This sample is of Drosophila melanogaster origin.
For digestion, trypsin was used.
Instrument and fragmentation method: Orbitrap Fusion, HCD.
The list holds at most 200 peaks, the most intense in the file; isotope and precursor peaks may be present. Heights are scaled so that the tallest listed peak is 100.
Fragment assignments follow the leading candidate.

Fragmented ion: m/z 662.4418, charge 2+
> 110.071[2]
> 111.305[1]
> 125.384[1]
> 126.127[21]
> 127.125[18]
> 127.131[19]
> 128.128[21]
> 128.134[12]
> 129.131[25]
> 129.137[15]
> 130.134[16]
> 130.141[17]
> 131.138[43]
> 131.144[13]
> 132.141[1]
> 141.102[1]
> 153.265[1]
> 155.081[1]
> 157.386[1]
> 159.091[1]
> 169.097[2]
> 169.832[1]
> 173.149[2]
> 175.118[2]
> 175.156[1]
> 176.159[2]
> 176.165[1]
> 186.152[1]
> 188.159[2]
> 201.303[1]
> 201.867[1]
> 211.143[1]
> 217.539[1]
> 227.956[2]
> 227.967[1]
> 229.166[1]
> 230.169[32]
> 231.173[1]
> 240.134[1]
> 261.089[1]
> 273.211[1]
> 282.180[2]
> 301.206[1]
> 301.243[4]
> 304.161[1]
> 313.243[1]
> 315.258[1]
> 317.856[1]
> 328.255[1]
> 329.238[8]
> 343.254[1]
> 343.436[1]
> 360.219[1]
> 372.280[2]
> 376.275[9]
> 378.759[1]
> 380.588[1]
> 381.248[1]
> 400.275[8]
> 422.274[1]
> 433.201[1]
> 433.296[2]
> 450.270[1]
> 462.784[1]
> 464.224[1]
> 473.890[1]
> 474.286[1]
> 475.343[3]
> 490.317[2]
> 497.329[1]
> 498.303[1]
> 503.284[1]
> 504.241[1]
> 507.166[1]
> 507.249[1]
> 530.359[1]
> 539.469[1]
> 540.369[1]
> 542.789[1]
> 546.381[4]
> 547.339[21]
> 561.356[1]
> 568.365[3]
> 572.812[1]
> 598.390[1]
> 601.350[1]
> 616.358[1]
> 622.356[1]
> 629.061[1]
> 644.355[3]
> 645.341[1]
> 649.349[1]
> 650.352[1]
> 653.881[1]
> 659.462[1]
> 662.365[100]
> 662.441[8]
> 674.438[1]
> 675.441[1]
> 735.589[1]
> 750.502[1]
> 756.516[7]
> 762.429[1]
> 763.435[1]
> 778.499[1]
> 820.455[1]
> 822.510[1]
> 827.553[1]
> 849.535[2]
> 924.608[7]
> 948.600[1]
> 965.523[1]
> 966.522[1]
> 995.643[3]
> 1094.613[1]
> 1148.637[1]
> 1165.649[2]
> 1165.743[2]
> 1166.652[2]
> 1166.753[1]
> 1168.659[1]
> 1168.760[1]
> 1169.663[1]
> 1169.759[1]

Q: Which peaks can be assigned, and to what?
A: 126.127: reporter ion, 127.125: reporter ion, 127.131: reporter ion, 128.128: reporter ion, 128.134: reporter ion, 129.131: reporter ion, 129.137: reporter ion, 130.134: reporter ion, 130.141: reporter ion, 131.138: reporter ion, 131.144: reporter ion, 132.141: reporter ion 13C, 230.169: cleaved tag, 231.173: cleaved tag 13C, 240.134: internal APA, 282.180: internal APL, 301.243: a(1), 329.238: b(1), 372.280: a(2), 376.275: y(1), 378.759: y(5)++, 381.248: internal PLAV, 400.275: b(2), 450.270: internal PAPLA, 475.343: y(2), 497.329: b(3), 540.369: a(4), 546.381: y(3), 568.365: b(4), 659.462: y(4), 662.441: precursor++, 750.502: a(6), 756.516: y(5), 778.499: b(6), 827.553: y(6), 849.535: b(7), 924.608: y(7), 948.600: b(8), 995.643: y(8)

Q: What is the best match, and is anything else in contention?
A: (+229.16)-VAPAPLAVK(+229.16), 99%

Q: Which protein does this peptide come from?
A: Large ribosomal subunit protein eL8 (RpL7A, P46223), residues 17 to 25.